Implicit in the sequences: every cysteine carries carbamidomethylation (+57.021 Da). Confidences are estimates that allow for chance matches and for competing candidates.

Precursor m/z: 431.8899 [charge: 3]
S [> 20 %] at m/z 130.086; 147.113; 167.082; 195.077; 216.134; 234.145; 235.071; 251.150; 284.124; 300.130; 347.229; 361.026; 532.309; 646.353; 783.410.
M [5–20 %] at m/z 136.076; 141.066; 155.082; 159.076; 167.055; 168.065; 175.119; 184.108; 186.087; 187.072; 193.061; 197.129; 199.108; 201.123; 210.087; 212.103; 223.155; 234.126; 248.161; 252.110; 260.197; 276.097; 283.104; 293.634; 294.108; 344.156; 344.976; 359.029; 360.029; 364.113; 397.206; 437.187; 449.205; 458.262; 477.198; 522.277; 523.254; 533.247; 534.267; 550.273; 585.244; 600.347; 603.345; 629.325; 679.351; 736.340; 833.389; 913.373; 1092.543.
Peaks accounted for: {"147.113": "y1", "234.145": "y2", "347.229": "y3", "532.309": "y5", "646.353": "y6", "783.410": "y7", "212.103": "b2", "130.086": "y1-NH3", "216.134": "y2-H2O", "458.262": "y4-NH3", "629.325": "y6-NH3", "195.077": "b2-NH3", "184.108": "a2", "155.082": "int(PG)", "159.076": "int(GE-CO)", "186.087": "int(GQ)", "187.072": "int(GE)", "201.123": "int(IS)", "223.155": "int(LH-CO)", "251.150": "int(LH)", "252.110": "int(HN)", "284.124": "int(PGE)", "300.130": "int(NGQ)", "397.206": "int(PGEL)", "437.187": "int(HNGQ)", "534.267": "int(PGELH)"}
Best candidate: NPGELHNGQISK [99%]
Modifications: none; Molecular formula: C54H88N18O19; Theoretical neutral mass: 1292.6473 Da; Intensity explained: 57%; Bond coverage: 7 of 11; From protein: Complement component 4 binding protein alpha (C4BPA, A0A3Q2HVB6); Protein's organism: Equus caballus; Observed mass: 1292.648 Da; Stretches of unproven order: N1-P2, G3-L5, G8-Q9

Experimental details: The biological source of the sample is Equus caballus. The sample: material: synovial fluid; health: healthy; collection: post mortem, abattoir; extract: ProteoMiner low-abundance protein enrichment, on-bead tryptic digest. The digestion used trypsin. Measured on Q Exactive.